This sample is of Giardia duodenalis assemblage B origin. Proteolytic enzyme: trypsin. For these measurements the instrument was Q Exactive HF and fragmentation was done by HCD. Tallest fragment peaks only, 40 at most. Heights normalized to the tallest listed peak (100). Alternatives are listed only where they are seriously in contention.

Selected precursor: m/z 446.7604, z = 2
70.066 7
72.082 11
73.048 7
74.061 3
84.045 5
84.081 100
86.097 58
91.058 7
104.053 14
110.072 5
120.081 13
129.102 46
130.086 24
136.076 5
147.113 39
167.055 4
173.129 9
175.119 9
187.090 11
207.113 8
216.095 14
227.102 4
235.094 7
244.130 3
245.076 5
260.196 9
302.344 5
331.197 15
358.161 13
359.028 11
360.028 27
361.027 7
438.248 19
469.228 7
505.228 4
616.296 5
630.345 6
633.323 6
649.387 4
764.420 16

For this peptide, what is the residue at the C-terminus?
K (lysine).

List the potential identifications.
1) KDELFIK [99%]

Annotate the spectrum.
147.113: y(1), 260.196: y(2), 649.387: y(5), 764.420: y(6), 244.130: b(2), 633.323: b(5), 129.102: y(1)-H2O, 130.086: y(1)-NH3, 227.102: b(2)-NH3, 469.228: b(4)-NH3, 616.296: b(5)-NH3, 438.248: precursor-NH3++, 358.161: internal-DEL, 505.228: internal-DELF, 84.045: Imm-E-H2O, 84.081: Imm-K-NH3, 86.097: Imm-L/I, 120.081: Imm-F

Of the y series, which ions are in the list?
y1, y2, y5 and y6.

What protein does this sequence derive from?
Protein Translation Elongation factor 2 (EF-2) (QR46_1356, A0A132NX19), residues 473 to 479.